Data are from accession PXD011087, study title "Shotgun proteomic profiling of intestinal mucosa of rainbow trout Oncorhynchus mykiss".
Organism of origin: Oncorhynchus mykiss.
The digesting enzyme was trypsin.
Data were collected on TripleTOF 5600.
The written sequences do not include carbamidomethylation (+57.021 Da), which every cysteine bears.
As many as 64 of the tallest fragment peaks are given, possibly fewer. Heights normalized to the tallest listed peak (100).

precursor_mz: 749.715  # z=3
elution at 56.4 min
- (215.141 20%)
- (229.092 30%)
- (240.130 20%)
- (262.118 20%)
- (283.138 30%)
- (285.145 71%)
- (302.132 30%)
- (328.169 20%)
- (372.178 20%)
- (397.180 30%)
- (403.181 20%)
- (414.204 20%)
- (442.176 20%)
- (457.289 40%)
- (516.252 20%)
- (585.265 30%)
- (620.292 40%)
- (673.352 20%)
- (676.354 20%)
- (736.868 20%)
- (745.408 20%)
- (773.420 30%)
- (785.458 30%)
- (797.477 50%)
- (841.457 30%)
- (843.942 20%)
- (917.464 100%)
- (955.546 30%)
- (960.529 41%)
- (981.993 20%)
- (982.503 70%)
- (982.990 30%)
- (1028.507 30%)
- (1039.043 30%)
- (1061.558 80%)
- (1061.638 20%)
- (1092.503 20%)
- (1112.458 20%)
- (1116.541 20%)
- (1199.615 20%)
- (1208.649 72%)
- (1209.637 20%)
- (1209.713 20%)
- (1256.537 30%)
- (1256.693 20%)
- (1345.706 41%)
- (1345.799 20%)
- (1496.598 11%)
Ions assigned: 797.477 = y7, 960.529 = y8 +Y, 1061.558 = y9 +T, 1208.649 = y10 +F, 1345.706 = y11 +H, 673.352 = y11^2, 843.942 = y14^2 +NNI, 917.464 = y15^2 +F, 981.993 = y16^2 +E, 414.204 = b4, 397.180 = b4-17, 585.265 = b10-17^2
Best candidate: GNIEFNNIHFTYPSRPNVK (0.90)
Formula: C102H151N29O29
Monoisotopic mass: 2246.1232 Da
Backbone bonds with an ion: 8 of 18